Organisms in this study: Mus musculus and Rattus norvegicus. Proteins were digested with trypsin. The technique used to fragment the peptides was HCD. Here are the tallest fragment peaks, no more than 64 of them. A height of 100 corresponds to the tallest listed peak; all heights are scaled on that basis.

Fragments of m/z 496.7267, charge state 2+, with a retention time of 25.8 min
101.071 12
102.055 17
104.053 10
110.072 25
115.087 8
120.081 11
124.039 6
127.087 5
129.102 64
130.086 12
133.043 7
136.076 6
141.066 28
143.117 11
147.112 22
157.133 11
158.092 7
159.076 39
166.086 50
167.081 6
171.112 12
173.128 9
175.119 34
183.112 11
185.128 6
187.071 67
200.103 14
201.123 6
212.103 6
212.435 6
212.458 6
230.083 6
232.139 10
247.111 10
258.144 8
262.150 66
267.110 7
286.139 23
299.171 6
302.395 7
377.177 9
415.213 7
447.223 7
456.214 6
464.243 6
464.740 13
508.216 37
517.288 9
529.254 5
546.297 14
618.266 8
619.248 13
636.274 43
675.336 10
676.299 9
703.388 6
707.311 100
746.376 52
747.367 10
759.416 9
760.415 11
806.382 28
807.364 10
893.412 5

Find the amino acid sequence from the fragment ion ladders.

From precursor m/z 496.7267 and charge 2+, the neutral mass comes to 991.439 Da.

y-ion ladder, read starting at the C-terminus, from H2O plus a proton (19.018):
y1 175.119: +156.101 = R
y2 262.150: +87.031 = S
y3 377.177: +115.027 = D
y4 508.216: +131.039 = M
y5 636.274: +128.058 = Q
y6 707.311: +71.037 = A
y7 806.382: +99.071 = V
Delta mass, final y ion to intact peptide (MH+): 186.06 = possibly W, or A + D, or E + G

Start at 1.007 (a proton) and follow the b series from the N-terminus:
b? 187.071: +186.064 = possibly W, or A + D, or E + G
b? 286.139: +99.068 = V

From these steps alone: [gap 186.064]VAQMDSR.

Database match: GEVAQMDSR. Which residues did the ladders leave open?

GE weighs 186.064, for the gap of 186.064.
Whole peptide: calculated 991.439 Da, measured 991.439.

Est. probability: 99%
Interpreted peaks: 707.31 (y6); 187.07 (b2); 262.15 (y2); 636.27 (y5); 159.08 (a2); 508.22 (y4); 175.12 (y1); 806.38 (y7); 286.14 (b3); 102.06 (E immonium); 200.10 (internal AQ); 619.25 (y5-NH3); 101.07 (Q immonium); 171.11 (internal VA); 143.12 (internal VA-CO); 104.05 (M immonium); 377.18 (y3); 258.14 (a3); 618.27 (y5-H2O); 158.09 (y1-NH3); 299.17 (internal VAQ)